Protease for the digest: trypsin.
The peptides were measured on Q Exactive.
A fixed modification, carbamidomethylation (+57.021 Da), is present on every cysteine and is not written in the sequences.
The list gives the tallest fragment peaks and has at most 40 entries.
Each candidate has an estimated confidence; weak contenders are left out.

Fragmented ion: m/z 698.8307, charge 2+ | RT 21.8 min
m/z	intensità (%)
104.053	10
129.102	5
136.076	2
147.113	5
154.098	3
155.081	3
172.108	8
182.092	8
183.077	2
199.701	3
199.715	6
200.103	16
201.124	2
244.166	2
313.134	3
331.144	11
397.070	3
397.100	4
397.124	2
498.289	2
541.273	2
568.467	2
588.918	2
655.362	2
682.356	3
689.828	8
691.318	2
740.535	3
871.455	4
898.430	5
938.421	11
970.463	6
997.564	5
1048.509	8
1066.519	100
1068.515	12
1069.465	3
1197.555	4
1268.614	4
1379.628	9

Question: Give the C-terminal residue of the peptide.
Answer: K, lysine.

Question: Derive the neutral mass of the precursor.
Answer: 1395.647 Da [(m/z − 1.00728) × 2].

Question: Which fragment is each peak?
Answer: 104.053 immonium M, 129.102 y1-H2O, 136.076 immonium Y, 147.113 y1, 172.108 a2, 182.092 b2-H2O, 183.077 b2-NH3, 200.103 b2, 313.134 b3-H2O, 331.144 b3, 541.273 PATDR internal, 682.356 y5, 689.828 p-H2O^2, 898.430 y7, 1048.509 y9-H2O, 1066.519 y9, 1197.555 y10

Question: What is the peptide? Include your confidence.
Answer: QAMPATDREYSK
Certainty: high

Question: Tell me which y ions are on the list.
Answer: y1, y5, y7, y9 and y10.

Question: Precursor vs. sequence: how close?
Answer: The deviation from the calculated m/z of 698.8299 is +1.1 ppm.